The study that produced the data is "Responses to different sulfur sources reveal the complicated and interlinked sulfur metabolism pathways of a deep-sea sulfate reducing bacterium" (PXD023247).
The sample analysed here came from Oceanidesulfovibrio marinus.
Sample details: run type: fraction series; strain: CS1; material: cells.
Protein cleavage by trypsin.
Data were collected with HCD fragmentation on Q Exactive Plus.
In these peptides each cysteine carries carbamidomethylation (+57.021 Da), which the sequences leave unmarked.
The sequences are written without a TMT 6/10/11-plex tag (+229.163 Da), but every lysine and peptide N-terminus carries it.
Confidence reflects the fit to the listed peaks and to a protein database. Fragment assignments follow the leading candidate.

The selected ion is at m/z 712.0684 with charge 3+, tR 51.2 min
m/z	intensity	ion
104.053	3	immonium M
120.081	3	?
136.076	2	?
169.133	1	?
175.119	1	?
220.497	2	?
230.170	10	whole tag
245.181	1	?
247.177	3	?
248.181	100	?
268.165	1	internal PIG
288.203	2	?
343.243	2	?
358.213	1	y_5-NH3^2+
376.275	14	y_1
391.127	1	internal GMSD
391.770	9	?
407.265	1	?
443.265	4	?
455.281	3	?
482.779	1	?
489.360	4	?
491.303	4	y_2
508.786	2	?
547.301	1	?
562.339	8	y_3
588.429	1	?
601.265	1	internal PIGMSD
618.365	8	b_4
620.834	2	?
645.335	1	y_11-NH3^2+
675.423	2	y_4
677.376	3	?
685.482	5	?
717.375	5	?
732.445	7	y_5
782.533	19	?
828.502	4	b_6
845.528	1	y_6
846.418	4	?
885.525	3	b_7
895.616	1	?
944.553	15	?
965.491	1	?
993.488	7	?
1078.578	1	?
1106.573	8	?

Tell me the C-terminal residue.
Lysine, written K.

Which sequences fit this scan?
STSLPIGMSDALGIADK
Certainty: 0.99
Also possible: none

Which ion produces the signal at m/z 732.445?
It is y_5 at m/z 732.445: the last 5 residues (GIADK), charge 1+.

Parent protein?
glutamate synthase (NADPH) (DQK91_01380, A0A6P1ZLD3), residues 517 to 533.

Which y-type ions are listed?
y1, y2, y3, y4, y5 and y6.